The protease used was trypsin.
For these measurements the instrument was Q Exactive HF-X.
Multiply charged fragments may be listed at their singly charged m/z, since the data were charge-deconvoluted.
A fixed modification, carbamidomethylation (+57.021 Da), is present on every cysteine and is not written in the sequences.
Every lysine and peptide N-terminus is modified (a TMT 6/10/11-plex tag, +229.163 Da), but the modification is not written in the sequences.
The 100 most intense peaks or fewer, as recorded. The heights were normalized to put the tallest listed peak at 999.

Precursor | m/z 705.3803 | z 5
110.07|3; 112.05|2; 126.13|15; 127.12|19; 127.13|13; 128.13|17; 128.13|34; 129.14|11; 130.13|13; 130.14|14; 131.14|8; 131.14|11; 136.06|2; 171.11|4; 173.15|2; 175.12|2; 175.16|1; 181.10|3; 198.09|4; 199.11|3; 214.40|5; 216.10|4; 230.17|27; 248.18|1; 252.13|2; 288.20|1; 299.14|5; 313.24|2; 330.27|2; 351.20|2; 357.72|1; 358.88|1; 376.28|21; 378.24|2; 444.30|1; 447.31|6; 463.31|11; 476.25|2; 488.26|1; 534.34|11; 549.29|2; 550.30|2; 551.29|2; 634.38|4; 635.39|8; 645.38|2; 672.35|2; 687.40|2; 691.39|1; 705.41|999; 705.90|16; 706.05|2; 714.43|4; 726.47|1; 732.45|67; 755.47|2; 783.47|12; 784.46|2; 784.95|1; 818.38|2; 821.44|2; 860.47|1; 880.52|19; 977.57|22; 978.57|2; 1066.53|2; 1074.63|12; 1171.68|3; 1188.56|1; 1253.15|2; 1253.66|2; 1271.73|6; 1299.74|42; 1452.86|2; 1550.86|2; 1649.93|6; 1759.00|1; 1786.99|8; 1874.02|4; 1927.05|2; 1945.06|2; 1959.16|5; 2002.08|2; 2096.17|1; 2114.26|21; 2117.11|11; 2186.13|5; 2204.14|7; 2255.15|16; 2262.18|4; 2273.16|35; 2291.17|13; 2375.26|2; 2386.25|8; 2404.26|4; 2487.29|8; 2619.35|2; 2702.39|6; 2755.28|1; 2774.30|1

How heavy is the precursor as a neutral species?
Subtract 1.00728 from the m/z and multiply the result by 5: 3521.865 Da.

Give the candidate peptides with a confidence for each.
NRPSVPPPPQPPGVHSAGDSSLTNTAPTASK - 0.99

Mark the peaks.
* 376.28 = y1
* 463.31 = y2
* 534.34 = y3
* 635.39 = y4
* 732.45 = y5
* 783.47 = b5
* 880.52 = b6
* 977.57 = b7
* 1074.63 = b8
* 1171.68 = b9
* 1299.74 = b10
* 1550.86 = b13
* 1649.93 = b14
* 1786.99 = b15
* 1874.02 = b16
* 1945.06 = b17
* 2002.08 = b18
* 2117.11 = b19
* 2204.14 = b20
* 2291.17 = b21
* 2404.26 = b22
* 1253.15 = b23++
* 2619.35 = b24
* 714.43 = y5-H2O
* 357.72 = y5-H2O++
* 1927.05 = b17-H2O
* 2186.13 = b20-H2O
* 2273.16 = b21-H2O
* 2386.25 = b22-H2O
* 2487.29 = b23-H2O
* 2702.39 = b25-H2O
* 755.47 = a5
* 1271.73 = a10
* 1759.00 = a15
* 171.11 = PT-CO internal
* 181.10 = PT-H2O internal
* 198.09 = TN-H2O internal
* 199.11 = PT internal
* 216.10 = TN internal
* 252.13 = PPG internal
* 351.20 = PPGV internal
* 488.26 = PPGVH internal
* 110.07 = immonium H
* 230.17 = tag ion
* 126.13 = reporter
* 127.12 = reporter
* 127.13 = reporter
* 128.13 = reporter
* 128.13 = reporter
* 129.14 = reporter
* 130.13 = reporter
* 130.14 = reporter
* 131.14 = reporter
* 131.14 = reporter
* 978.57 = b7 iso1
* 1253.66 = b23++ iso1

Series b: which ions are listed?
b5, b6, b7, b8, b9, b10, b13, b14, b15, b16, b17, b18, b19, b20, b21, b22, b23 and b24.

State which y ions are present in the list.
y1, y2, y3, y4 and y5.

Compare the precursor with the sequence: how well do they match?
Taking 705.3799 as the calculated m/z, the error equals +0.5 ppm.

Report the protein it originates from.
Rho GTPase-activating protein 17 (ARHGAP17, Q68EM7), residues 805 to 835.